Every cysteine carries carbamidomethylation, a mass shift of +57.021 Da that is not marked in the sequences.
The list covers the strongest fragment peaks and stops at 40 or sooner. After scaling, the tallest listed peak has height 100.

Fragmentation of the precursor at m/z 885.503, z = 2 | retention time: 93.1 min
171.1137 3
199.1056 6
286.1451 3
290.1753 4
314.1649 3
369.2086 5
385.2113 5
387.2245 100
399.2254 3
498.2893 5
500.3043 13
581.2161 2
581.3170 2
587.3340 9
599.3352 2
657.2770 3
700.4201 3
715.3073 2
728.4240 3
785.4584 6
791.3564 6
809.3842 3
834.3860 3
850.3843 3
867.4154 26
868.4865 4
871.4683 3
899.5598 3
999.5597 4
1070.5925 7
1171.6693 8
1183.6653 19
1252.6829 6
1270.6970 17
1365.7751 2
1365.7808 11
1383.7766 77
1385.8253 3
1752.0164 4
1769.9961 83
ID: VDVALTGSQKALSLPTGL - confident, 99%
Modifications: none
Theoretical neutral mass: 1768.9935 Da
Matched intensity: 83%
Bond coverage: 11 of 17
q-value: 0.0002
Measured neutral mass: 1768.991 Da
Stretches of unproven order: V1-V3, G7-Q9, T16-L18
Fragment ions:
- y2-H2O, 171.1137
- internal PT, 199.1056
- y3, 290.1753
- b3, 314.1649
- y4-H2O, 369.2086
- b4, 385.2113
- y4, 387.2245
- internal DVAL, 399.2254
- b5, 498.2893
- y5, 500.3043
- y6, 587.3340
- b6, 599.3352
- y7, 700.4201
- b9, 871.4683
- y9, 899.5598
- b10, 999.5597
- b11, 1070.5925
- y12, 1171.6693
- b12, 1183.6653
- b13-H2O, 1252.6829
- b13, 1270.6970
- b14-H2O, 1365.7751
- b14, 1383.7766
- y14, 1385.8253
- precursor, 1769.9961

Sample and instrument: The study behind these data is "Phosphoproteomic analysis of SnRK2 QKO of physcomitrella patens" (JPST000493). The study looks for phosphoproteins that act downstream of SnRK2 protein kinases in abscisic acid (ABA) signalling in the moss Physcomitrella patens. Phosphoproteomes of a SnRK2 quadruple knockout mutant were measured by label-free LC-MS/MS, presumably alongside wild type. Sample conditions: organism: Physcomitrella patens. The digestion used trypsin. Source instrument: TripleTOF 5600.